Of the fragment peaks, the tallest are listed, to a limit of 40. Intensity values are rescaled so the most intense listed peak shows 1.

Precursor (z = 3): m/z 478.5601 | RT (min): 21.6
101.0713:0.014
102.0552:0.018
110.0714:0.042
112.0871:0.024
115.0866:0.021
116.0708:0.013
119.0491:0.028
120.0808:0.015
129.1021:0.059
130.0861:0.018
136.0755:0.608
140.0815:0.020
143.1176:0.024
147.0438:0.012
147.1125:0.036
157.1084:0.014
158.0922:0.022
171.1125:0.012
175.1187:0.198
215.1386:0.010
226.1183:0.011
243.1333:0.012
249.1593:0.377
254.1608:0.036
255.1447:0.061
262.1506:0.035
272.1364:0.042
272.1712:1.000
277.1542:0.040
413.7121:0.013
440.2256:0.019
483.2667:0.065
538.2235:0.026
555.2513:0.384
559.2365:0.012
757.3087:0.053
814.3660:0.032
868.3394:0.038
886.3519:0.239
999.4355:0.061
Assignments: 102.0552 (imm(E)), 112.0871 (imm(R-NH3)), 136.0755 (imm(Y)), 157.1084 (y1-H2O), 158.0922 (y1-NH3), 175.1187 (y1), 215.1386 (internal IE-CO), 243.1333 (internal IE), 249.1593 (a2), 254.1608 (y2-H2O), 255.1447 (y2-NH3), 272.1364 (internal DR), 272.1712 (y2), 277.1542 (b2), 413.7121 (y7++), 440.2256 (internal PADR), 555.2513 (internal PADRD)
First choice: YIESDPADRDPR
Match confidence: 0.90
PTMs: none
Chemical formula: C60H92N18O23
Mass error: +0.1 ppm
Explained intensity: 76%
Bonds covered: 4 of 11
Protein match: Gelsolin (GSN, A0A671U3D8)
Position in protein: 734-745
Taxon: Sparus aurata
Order not fixed by the main ion series: Y1-I2, E3-D5, P6-D10

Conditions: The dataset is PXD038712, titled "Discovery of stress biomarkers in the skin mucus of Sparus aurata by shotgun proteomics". The sample material stems from Sparus aurata. Experimental condition: material: skin mucus; treatment: hypoxia. The protease used was trypsin. The instrument used was Q Exactive.